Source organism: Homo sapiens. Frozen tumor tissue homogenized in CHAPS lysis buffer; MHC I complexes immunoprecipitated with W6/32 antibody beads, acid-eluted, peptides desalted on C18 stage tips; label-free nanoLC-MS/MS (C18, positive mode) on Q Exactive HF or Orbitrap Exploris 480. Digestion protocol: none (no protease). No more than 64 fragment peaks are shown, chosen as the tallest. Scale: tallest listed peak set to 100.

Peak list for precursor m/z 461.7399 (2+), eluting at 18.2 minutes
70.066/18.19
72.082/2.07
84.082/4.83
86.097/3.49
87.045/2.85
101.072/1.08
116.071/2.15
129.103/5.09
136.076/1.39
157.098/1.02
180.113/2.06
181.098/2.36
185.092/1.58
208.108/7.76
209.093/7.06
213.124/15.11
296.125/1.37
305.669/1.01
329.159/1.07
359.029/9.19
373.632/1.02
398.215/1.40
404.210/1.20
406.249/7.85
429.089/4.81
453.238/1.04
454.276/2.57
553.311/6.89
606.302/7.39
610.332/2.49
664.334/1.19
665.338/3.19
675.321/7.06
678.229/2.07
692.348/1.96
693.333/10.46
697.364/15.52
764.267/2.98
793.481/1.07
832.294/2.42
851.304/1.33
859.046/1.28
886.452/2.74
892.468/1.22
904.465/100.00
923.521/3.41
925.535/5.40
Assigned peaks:
116.071,y1 +P
213.124,y2 +P
553.311,y5 +PRS
610.332,y6 +G
305.669,y6^2+
697.364,y7 +S
404.210,b8^2+
208.108,b2-18
209.093,b2-17
296.125,b3-17
606.302,b6-17
692.348,b7-18
693.333,b7-17
101.072,a1
398.215,int(SGPR)
70.066,immonium P
Top hit: QPSGPRSPP - 99%
Calculated monoisotopic mass: 921.4668 Da
Error: -1.7 ppm
Intensity explained: 35%
Protein's organism: Homo sapiens
Measured neutral mass: 921.465 Da
Order not fixed by the main ion series: Q1-P2, P5-S7